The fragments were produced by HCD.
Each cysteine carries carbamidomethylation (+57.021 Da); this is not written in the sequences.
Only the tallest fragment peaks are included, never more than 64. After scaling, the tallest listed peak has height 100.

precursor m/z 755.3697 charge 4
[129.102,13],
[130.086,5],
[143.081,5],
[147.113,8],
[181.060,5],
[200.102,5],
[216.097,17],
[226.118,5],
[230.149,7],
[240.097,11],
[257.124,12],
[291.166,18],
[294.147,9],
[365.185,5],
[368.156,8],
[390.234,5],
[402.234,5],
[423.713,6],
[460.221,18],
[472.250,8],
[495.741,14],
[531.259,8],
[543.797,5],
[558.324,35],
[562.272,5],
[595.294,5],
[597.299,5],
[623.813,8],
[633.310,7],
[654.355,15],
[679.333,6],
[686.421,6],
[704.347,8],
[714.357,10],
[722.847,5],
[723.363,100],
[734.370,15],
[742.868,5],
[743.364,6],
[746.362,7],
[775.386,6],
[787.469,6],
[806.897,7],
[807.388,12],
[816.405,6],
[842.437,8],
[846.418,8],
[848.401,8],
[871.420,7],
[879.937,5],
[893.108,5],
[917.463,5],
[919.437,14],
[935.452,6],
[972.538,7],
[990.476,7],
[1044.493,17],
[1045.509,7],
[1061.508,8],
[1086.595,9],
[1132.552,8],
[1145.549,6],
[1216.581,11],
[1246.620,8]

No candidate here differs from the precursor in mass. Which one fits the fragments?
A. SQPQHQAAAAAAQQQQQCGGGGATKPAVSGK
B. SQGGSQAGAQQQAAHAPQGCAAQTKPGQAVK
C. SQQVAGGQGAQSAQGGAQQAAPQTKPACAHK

Option A.

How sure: confident, 99%
Annotated peaks: y6 = 558.324, y3 = 291.166, b9^2 = 460.221, b2 = 216.097, b11-NH3 = 1044.493, b10^2 = 495.741, b9 = 919.437, y1-H2O = 129.102, int(QQ) = 257.124, y17-NH3^2 = 807.388, y13 = 1086.595, b11 = 1061.508, b11^2 = 531.259, y1 = 147.113, y14^2 = 623.813, b8 = 848.401, b12 = 1132.552, y14 = 1246.620, b10 = 990.476, y17-H2O^2 = 806.897, int(PQHQAA) = 633.310, y18-NH3^2 = 871.420, y11 = 972.538, int(TK) = 230.149, y7 = 686.421, y15-NH3^2 = 679.333, y19-NH3^2 = 935.452, y16-NH3^2 = 743.364, y8 = 787.469, int(QP) = 226.118, y16-H2O^2 = 742.868, int(AA) = 143.081, int(QA) = 200.102, y18^2 = 879.937, y13^2 = 543.797, int(PQHQA) = 562.272, y4 = 390.234, y1-NH3 = 130.086